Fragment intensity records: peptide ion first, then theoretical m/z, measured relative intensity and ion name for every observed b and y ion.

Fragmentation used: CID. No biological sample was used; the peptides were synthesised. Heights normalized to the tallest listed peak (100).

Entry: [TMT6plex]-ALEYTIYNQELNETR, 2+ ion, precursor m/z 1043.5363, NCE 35
414.291 14 b2
543.334 57 b3
632.336 14 y5
706.397 29 b4
807.445 43 b5
889.437 14 y7
920.529 43 b6
1003.480 100 y8
1083.592 14 b7
1166.544 71 y9
1197.635 43 b8
1279.628 29 y10
1380.675 43 y11
1454.736 14 b10
1543.739 43 y12
1672.781 14 y13
1785.865 14 y14

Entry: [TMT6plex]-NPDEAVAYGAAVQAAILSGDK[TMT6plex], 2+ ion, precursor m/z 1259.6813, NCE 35
441.266 9 b2
556.293 69 b3
635.356 49 y4
685.335 51 b4
748.440 74 y5
756.373 63 b5
796.946 6 y14(2+)
855.441 100 b6
861.524 29 y6
917.517 11 y17(2+)
926.478 100 b7
932.561 37 y7
982.039 9 y18(2+)
1003.599 43 y8
1039.552 49 y19(2+)
1088.078 20 y20(2+)
1089.541 74 b8
1131.657 54 y9
1146.563 46 b9
1217.600 43 b10
1230.725 49 y10
1288.637 40 b11
1301.763 46 y11
1372.800 23 y12
1387.706 51 b12
1429.821 100 y13
1515.764 23 b13
1586.801 20 b14
1592.885 60 y14
1657.838 31 b15
1663.922 69 y15
1762.990 20 y16
1770.922 34 b16
1834.027 17 y17
1884.006 31 b17
1963.070 20 y18

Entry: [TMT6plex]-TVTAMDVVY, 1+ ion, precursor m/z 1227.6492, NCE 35
430.286 3 b2
531.334 5 b3
602.371 8 b4
733.412 9 b5
848.439 71 b6
897.439 1 y8
947.507 61 b7
1046.575 100 b8

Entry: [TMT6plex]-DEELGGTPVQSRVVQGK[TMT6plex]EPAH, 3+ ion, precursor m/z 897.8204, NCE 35
324.167 7 y3
345.197 21 b1
474.240 17 b2
603.282 41 b3
716.366 24 b4
718.912 3 y11(2+)
749.889 24 b12(2+)
773.388 10 b5
799.423 7 b13(2+)
810.467 3 y5
830.409 10 b6
832.476 3 y13(2+)
848.957 10 b14(2+)
867.489 17 y6
881.002 21 y14(2+)
912.986 21 b15(2+)
931.457 31 b7
941.497 7 b16(2+)
960.037 17 y16(2+)
988.547 45 y17(2+)
995.547 3 y7
1045.089 41 y18(2+)
1094.616 7 y8
1109.611 31 y19(2+)
1120.126 14 b17(2+)
1127.578 7 b9
1174.132 34 y20(2+)
1184.647 52 b18(2+)
1193.684 10 y9
1233.174 10 b19(2+)
1255.637 7 b10
1268.692 100 b20(2+)

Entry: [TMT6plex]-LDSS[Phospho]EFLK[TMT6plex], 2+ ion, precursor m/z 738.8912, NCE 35
343.254 100 b1
376.276 44 y1
458.281 57 b2
489.360 17 y2
510.254 14 y6(2+)
545.313 7 b3
567.768 4 y7(2+)
636.428 28 y3
712.312 14 b4
765.471 15 y4
841.354 6 b5
932.469 6 y5
988.423 8 b6
1019.501 13 y6
1101.507 14 b7
1134.528 8 y7

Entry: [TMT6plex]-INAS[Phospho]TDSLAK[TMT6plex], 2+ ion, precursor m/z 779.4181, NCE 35
343.254 17 b1
376.276 32 y1
432.255 1 y6(2+)
447.313 19 y2
457.297 19 b2
515.755 1 y7(2+)
528.334 14 b3
551.273 2 y8(2+)
560.397 14 y3
608.295 1 y9(2+)
647.429 100 y4
695.333 2 b4
762.456 28 y5
796.380 3 b5
863.504 43 y6
911.407 45 b6
998.439 2 b7
1030.502 5 y7
1101.539 6 y8
1111.523 2 b8
1182.561 15 b9
1215.582 8 y9

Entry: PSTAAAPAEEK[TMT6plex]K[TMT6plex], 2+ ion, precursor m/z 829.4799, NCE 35
376.276 14 y1
428.214 6 b5
499.251 6 b6
580.358 20 y6(2+)
596.304 1 b7
615.877 12 y7(2+)
651.395 10 y8(2+)
667.341 6 b8
686.914 17 y9(2+)
733.534 100 y2
737.438 18 y10(2+)
780.953 77 y11(2+)
796.384 40 b9
862.576 8 y3
925.426 2 b10
991.619 4 y4
1062.656 5 y5
1159.709 95 y6
1230.746 13 y7
1282.684 5 b11
1301.783 7 y8
1372.820 3 y9

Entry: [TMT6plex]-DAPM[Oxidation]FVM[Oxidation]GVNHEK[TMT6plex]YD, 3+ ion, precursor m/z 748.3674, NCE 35
416.234 33 b2
460.737 33 y5(2+)
517.759 67 y6(2+)
595.804 67 y8(2+)
654.366 67 y3
660.322 67 b4
669.321 33 y9(2+)
730.847 67 b11(2+)
783.409 100 y4
795.368 33 b12(2+)
807.391 33 b5
906.459 67 b6
920.468 67 y5
1034.510 100 y6

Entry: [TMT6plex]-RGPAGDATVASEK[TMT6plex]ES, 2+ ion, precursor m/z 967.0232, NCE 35
386.271 6 b1
443.293 2 b2
527.796 2 b9(2+)
563.314 1 b10(2+)
592.350 13 y3
606.830 4 b11(2+)
611.383 2 b4
668.404 4 b5
671.352 2 b12(2+)
721.393 4 y4
745.880 2 y13(2+)
774.391 6 y14(2+)
783.431 100 b6
808.425 15 y5
849.981 18 b13(2+)
854.468 6 b7
879.462 27 y6
914.502 70 b14(2+)
955.516 2 b8
978.531 4 y7
1054.584 8 b9
1079.578 4 y8
1125.621 6 b10
1150.615 84 y9
1212.653 3 b11
1265.642 2 y10
1322.664 2 y11
1341.696 14 b12
1490.754 2 y13
1547.775 10 y14

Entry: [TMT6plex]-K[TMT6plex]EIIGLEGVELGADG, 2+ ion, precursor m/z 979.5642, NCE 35
432.209 3 y5
561.251 2 y6
587.428 4 b1
621.397 18 b7(2+)
649.908 29 b8(2+)
699.442 36 b9(2+)
716.471 5 b2
717.341 2 y8
763.963 100 b10(2+)
820.505 54 b11(2+)
829.555 10 b3
846.384 2 y9
849.016 60 b12(2+)
884.535 23 b13(2+)
942.048 62 b14(2+)
942.639 62 b4
999.660 4 b5
1016.490 2 y11
1112.744 11 b6
1129.573 1 y12
1241.787 14 b7
1242.658 7 y13
1298.808 4 b8
1397.877 13 b9
1526.919 6 b10

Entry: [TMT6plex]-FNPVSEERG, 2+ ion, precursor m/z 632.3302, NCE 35
232.140 20 y2
361.183 84 y3
377.239 29 b1
444.215 3 y8(2+)
490.226 7 y4
491.282 79 b2
577.258 13 y5
588.334 15 b3
594.814 45 b8(2+)
676.326 3 y6
687.403 50 b4
773.379 66 y7
774.435 50 b5
887.422 54 y8
903.477 100 b6
1032.520 29 b7

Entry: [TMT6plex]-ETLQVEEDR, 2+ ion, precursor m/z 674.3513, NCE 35
290.146 49 y2
359.213 26 b1
419.188 32 y3
460.260 19 b2
495.249 1 y8(2+)
548.231 9 y4
573.345 30 b3
647.299 12 y5
701.403 72 b4
775.358 12 y6
800.472 54 b5
888.442 21 y7
929.514 72 b6
989.490 42 y8
1058.557 75 b7
1173.584 100 b8

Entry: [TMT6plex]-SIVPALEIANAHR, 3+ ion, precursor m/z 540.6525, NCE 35
175.119 4 y1
249.133 1 y4(2+)
284.651 3 y5(2+)
312.178 6 y2
341.193 12 y6(2+)
383.215 11 y3
405.714 33 y7(2+)
430.286 4 b2
462.257 20 y8(2+)
497.258 42 y4
497.775 10 y9(2+)
529.355 48 b3
568.295 66 y5
595.836 2 y11(2+)
681.379 100 y6
697.445 61 b5
723.419 20 b12(2+)
810.529 41 b6
923.506 4 y8
939.571 38 b7
994.543 1 y9
1052.655 2 b8